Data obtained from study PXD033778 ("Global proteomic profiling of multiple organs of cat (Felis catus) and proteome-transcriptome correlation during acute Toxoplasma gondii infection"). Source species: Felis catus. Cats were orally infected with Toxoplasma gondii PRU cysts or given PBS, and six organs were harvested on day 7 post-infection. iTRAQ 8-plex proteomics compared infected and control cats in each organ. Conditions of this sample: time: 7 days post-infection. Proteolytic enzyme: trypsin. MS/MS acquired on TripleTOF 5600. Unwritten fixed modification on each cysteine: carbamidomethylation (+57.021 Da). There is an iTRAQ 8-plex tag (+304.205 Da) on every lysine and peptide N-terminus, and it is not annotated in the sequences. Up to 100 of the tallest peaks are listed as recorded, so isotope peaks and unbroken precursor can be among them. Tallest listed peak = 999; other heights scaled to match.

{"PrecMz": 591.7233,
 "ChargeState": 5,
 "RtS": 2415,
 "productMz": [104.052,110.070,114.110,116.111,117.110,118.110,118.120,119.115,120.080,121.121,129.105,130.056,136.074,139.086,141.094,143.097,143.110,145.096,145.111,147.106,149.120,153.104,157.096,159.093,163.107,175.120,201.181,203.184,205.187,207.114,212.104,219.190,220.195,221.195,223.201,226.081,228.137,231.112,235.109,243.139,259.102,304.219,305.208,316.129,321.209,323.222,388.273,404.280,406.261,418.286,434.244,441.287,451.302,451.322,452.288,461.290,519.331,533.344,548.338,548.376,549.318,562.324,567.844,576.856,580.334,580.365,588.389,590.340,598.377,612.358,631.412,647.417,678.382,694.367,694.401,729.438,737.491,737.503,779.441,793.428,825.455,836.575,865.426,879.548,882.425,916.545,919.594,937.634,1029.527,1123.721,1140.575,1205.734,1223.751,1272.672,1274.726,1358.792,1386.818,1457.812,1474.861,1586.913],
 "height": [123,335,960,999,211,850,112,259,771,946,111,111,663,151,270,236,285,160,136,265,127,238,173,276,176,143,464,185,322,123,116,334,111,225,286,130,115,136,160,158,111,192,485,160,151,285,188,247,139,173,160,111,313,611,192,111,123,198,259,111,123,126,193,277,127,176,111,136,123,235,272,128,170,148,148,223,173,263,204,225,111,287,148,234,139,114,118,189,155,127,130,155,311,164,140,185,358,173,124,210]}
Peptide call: KVTQSAYAQIVQFGMNEK, 90%
Modifications: only the fixed ones
Precursor mass error: -22.4 ppm
Explained intensity: 38%
Bonds covered: 13 of 17
From protein: AAA+ ATPase domain-containing protein (AFG3L2, A0ABI7W9F3)
Protein positions: 653-670
Observed mass: 2953.580 Da
Residues the ladder does not order: Q9-Q12, F13-G14
Ions assigned: y1 451.32, y2 580.37, y3 694.40, y4 825.46, y6 1029.53, b1 737.50, b2 836.58, b3 937.63, b4++ 533.34, b5++ 576.86, b6 1223.75, b7 1386.82, b8++ 729.44, y5-NH3 865.43, y7-NH3 1140.58, b6-H2O 1205.73, M immonium 104.05, Y immonium 136.07, reporter ion 114.11, reporter ion 116.11, reporter ion 117.11, reporter ion 118.11, reporter ion 118.12, reporter ion 119.12, reporter ion 121.12